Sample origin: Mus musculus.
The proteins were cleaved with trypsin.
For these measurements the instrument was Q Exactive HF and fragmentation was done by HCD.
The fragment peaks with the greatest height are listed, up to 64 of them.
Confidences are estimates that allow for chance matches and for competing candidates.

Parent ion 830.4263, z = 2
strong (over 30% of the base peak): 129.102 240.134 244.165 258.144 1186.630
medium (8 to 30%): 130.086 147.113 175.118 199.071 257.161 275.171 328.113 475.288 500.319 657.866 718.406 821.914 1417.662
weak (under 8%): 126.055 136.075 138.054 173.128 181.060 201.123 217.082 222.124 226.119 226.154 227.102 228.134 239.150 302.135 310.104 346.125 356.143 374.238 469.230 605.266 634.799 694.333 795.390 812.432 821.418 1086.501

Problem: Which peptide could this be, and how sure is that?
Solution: ESEKPEELGSVTVQK
Conf.: 99%
Not ruled out: none

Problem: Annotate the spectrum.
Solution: 129.102 y1-H2O, 130.086 y1-NH3, 147.113 y1, 199.071 b2-H2O, 217.082 b2, 257.161 y2-H2O, 258.144 y2-NH3, 275.171 y2, 328.113 b3-H2O, 346.125 b3, 356.143 internal PEE, 374.238 y3, 469.230 internal PEEL, 475.288 y4, 634.799 b12-H2O²⁺, 657.866 y12²⁺, 718.406 y7, 821.418 precursor-H2O²⁺, 821.914 precursor-NH3²⁺, 1086.501 b10, 1186.630 y11

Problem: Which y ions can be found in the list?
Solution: y1, y2, y3, y4, y7, y11 and y12.